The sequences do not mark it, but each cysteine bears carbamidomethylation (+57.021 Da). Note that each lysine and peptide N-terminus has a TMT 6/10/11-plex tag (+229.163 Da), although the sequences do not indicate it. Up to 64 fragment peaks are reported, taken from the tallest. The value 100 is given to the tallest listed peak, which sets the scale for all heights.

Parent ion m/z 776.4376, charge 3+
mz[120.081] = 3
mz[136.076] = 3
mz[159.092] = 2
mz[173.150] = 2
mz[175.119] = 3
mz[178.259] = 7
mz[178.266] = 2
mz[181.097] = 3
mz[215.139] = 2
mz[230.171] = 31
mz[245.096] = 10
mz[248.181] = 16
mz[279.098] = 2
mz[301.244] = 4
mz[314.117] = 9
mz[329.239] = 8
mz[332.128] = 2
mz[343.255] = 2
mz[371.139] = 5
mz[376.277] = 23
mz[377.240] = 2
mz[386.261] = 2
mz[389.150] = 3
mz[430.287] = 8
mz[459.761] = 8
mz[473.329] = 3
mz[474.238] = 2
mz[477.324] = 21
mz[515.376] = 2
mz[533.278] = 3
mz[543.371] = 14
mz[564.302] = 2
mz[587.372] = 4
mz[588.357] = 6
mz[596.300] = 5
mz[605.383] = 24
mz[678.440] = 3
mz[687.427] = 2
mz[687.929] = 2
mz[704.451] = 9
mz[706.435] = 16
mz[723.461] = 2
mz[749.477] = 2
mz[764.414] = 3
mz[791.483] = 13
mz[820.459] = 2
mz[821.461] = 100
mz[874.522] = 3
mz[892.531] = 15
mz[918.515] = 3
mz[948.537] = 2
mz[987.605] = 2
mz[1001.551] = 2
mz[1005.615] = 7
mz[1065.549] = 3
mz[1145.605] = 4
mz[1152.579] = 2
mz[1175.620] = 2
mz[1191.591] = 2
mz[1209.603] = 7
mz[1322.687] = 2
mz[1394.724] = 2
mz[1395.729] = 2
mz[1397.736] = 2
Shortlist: {"VTLYDPM(ox)SGILTSVQTK": 0.99}
Precursor error: +2.1 ppm | Share of listed intensity explained: 79% | Measured neutral mass: 2326.291 Da | Order not shown by the fragments: none
Peak labels: 136.076 -> immonium Y, 215.139 -> internal-TL, 230.171 -> intact tag, 245.096 -> internal-PM(ox), 279.098 -> internal-YD, 301.244 -> a1, 314.117 -> internal-PM(ox)S-H2O, 329.239 -> b1, 332.128 -> internal-PM(ox)S, 376.277 -> y1, 389.150 -> internal-PM(ox)SG, 430.287 -> b2, 477.324 -> y2, 515.376 -> a3, 543.371 -> b3, 587.372 -> y3-H2O, 605.383 -> y3, 678.440 -> a4, 687.427 -> y4-NH3, 704.451 -> y4, 706.435 -> b4, 791.483 -> y5, 821.461 -> b5, 874.522 -> y6-H2O, 892.531 -> y6, 918.515 -> b6, 987.605 -> y7-H2O, 1001.551 -> b7-CH4SO, 1005.615 -> y7, 1065.549 -> b7, 1145.605 -> b9-CH4SO, 1152.579 -> b8, 1191.591 -> b9-H2O, 1209.603 -> b9, 1322.687 -> b10

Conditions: The specimen is from Cricetulus griseus. The sample: tmt channels: CHO-K1-IgG cells, CHL-YN-IgG cells, lung tissue (triplicates); fraction: 24. Enzymatic digestion was performed using trypsin. How were the spectra acquired? On Orbitrap Fusion Lumos, using HCD.